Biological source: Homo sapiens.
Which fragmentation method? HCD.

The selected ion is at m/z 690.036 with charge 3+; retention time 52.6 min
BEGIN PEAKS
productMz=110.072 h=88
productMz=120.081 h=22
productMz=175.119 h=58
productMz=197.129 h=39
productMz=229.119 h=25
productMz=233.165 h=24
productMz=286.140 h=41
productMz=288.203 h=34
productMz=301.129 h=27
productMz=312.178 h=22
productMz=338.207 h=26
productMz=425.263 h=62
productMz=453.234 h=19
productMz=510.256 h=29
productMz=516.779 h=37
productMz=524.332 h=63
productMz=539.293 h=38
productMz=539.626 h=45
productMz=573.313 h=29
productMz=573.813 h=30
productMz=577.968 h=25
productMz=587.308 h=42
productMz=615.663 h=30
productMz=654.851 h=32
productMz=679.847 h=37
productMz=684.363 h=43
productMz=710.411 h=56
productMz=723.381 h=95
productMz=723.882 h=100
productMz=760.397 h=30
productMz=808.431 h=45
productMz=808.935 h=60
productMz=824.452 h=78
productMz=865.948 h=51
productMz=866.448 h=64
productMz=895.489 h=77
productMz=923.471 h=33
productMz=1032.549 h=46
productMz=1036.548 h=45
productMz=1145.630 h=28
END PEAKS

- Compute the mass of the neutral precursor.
  M = (m/z − 1.00728) × 3 = 2067.086 Da.

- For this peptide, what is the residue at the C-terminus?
  Arginine, written R.

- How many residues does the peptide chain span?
  Residues: 17.

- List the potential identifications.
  {"(pyro)-QILDGIHYLHANWVLHR": "secure, 99%"}

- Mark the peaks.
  {"y1": 175.119, "y2": 312.178, "y3": 425.263, "y4": 524.332, "y5": 710.411, "y6": 824.452, "y7": 895.489, "y8": 1032.549, "y8++": 516.779, "y9": 1145.630, "y10++": 654.851, "y11++": 723.381, "y13++": 808.431, "y14++": 865.948, "b3": 338.207, "b4": 453.234, "b5": 510.256, "b7": 760.397, "b8": 923.471, "b9": 1036.548, "b10++": 587.308, "b12++": 679.847, "a2": 197.129, "prec-NH3+++": 684.363, "internal-LD": 229.119, "internal-LDG": 286.140, "internal-HY": 301.129, "imm. H": 110.072, "y11++ iso1": 723.882, "y13++ iso1": 808.935, "y14++ iso1": 866.448}